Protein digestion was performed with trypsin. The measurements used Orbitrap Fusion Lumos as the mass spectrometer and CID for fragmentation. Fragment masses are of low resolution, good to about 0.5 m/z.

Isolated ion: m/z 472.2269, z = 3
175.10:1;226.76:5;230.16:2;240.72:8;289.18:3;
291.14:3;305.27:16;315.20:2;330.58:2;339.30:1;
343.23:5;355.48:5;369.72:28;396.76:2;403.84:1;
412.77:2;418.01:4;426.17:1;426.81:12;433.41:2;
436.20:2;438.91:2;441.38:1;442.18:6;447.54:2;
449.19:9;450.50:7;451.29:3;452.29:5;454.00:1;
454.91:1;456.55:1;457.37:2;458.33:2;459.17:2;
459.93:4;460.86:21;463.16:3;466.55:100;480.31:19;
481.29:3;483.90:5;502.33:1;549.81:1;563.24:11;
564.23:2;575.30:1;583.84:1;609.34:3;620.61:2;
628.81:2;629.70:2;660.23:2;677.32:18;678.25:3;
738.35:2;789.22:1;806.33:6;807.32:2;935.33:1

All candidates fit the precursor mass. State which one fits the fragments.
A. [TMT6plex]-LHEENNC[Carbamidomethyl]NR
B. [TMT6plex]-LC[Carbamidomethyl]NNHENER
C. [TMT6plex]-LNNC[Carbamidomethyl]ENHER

Pick A, [TMT6plex]-LHEENNC[Carbamidomethyl]NR. The number of matched b and y ions is 19 for A, 5 for B and 5 for C.

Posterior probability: 99%
Ions assigned: {"289.18": "y2", "449.19": "y3", "563.24": "y4", "677.32": "y5", "806.33": "y6", "935.33": "y7", "343.23": "b1", "480.31": "b2", "240.72": "b2++", "609.34": "b3", "305.27": "b3++", "738.35": "b4", "369.72": "b4++", "426.81": "b5++", "483.90": "b6++", "452.29": "a2", "466.55": "precursor-H2O+++", "481.29": "b2 isotope", "564.23": "y4 isotope", "678.25": "y5 isotope", "807.32": "y6 isotope"}